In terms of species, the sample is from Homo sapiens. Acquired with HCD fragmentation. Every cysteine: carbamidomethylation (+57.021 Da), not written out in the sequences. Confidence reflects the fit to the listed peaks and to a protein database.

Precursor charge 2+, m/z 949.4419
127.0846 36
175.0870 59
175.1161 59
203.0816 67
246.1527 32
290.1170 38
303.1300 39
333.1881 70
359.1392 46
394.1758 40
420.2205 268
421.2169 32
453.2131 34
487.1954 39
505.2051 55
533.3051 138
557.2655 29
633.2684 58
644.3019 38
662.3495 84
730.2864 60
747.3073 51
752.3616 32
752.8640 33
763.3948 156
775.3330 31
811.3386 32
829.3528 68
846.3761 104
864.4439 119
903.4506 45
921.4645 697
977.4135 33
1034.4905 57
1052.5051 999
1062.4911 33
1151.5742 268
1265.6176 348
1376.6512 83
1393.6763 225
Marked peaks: 333.1881 is y3 +SAR | 420.2205 is y4 +S | 533.3051 is y5 +I | 662.3495 is y6 +E | 763.3948 is y7 +T | 864.4439 is y8 +T | 921.4645 is y9 +G | 1052.5051 is y10 +M | 1151.5742 is y11 +V | 1265.6176 is y12 +N | 1393.6763 is y13 +Q | 290.1170 is b3 +AMS | 505.2051 is b5 +SQ | 633.2684 is b6 +Q | 747.3073 is b7 +N | 846.3761 is b8 +V | 977.4135 is b9 +M | 903.4506 is y9-H2O | 1034.4905 is y10-H2O | 1376.6512 is y13-NH3 | 752.3616 is y14-H2O 2+ | 752.8640 is y14-NH3 2+ | 359.1392 is b4-H2O | 487.1954 is b5-H2O | 730.2864 is b7-NH3 | 829.3528 is b8-NH3 | 303.1300 is internal SSQ
Top hit: AMSSQQNVMGTTEISSAR
Probability: 99%
Alternative assignments: n/a
Formula: C74H128N24O30S2
Calculated monoisotopic mass: 1896.8670 Da
Bonds covered: 12 of 17
Protein match: Alsin (ALS2, Q96Q42)
Residues: 317-334
Organism: Homo sapiens
Order not shown by the fragments: A1-S3, S4-Q5, S16-R18